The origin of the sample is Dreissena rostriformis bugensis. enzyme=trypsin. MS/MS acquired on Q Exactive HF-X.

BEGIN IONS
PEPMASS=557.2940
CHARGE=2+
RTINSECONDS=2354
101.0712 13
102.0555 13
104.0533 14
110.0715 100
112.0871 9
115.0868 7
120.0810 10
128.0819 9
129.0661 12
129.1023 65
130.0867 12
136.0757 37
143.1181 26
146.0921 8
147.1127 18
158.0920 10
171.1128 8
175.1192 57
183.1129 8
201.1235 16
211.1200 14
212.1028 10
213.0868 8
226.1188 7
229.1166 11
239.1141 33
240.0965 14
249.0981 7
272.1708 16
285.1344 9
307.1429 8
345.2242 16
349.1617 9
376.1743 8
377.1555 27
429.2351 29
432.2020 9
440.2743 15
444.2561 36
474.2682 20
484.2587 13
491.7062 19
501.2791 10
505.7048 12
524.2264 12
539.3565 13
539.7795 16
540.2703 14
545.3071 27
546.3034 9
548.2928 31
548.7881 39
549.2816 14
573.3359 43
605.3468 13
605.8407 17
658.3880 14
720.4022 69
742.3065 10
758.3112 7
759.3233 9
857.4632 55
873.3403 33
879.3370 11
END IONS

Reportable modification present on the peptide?
No, nothing to report.

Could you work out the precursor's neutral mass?
1112.573 Da. Working: subtract the proton mass 1.00728 from the m/z, then multiply by 2.

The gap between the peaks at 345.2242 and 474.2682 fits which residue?
Gap: 129.0440 | Match: glutamate (E) | Residue mass: 129.0426

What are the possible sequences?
{"QQHFVEVAR": "almost certain, 99%"}

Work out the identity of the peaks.
imm(H) = 110.0715 | y6 = 720.4022 | y1 = 175.1192 | y7 = 857.4632 | y5 = 573.3359 | b2-H2O = 239.1141 | prec-H2O^2 = 548.2928 | y7^2 = 429.2351 | b3-NH3 = 377.1555 | internal VA-CO = 143.1181 | y4 = 474.2682 | y3 = 345.2242 | internal VE-CO = 201.1235 | b2-NH3 = 240.0965 | a1 = 101.0712 | imm(E) = 102.0555 | y8-H2O^2 = 484.2587 | b4-NH3 = 524.2264 | internal VE = 229.1166 | y1-NH3 = 158.0920 | imm(F) = 120.0810 | internal HF = 285.1344 | imm(R-NH3) = 112.0871 | internal VA = 171.1128 | b3-H2O = 376.1743

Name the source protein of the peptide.
Ankyrin (DPMN_032705, A0A9D4RI74, Dreissena polymorpha), residues 377 to 385.